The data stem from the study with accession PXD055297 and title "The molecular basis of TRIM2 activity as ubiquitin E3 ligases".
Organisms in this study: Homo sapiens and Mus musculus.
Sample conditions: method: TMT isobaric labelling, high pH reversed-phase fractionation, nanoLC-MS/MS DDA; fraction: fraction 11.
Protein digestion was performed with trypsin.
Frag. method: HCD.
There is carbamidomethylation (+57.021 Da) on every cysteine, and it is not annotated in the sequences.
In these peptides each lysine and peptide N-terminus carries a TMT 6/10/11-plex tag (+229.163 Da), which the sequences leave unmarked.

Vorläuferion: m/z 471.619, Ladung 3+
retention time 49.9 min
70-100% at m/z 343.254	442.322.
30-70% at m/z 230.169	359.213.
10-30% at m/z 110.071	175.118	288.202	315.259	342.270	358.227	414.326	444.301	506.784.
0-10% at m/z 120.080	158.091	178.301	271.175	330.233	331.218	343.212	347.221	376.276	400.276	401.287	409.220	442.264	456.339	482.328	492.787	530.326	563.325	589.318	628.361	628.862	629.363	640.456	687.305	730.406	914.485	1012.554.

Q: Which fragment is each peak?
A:
mz,ion
175.118,y1+
288.202,y2+
401.287,y3+
530.326,y4+
730.406,y6+
409.220,y7++
914.485,y8+
343.254,b1+
442.264,b6++
1012.554,b7+
506.784,b7++
563.325,b8++
158.091,y1-NH3+
271.175,y2-NH3+
482.328,b2-NH3+
315.259,a1+
230.169,cleaved tag

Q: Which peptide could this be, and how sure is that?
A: LRPSAEELLR
Certainty: 99%

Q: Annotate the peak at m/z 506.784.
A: The annotation at m/z 506.784 is b7++, which stands for the first 7 residues (LRPSAEE), charge 2+.

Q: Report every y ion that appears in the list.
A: y1, y2, y3, y4, y6, y7 and y8.

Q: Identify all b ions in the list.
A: b1, b6, b7 and b8.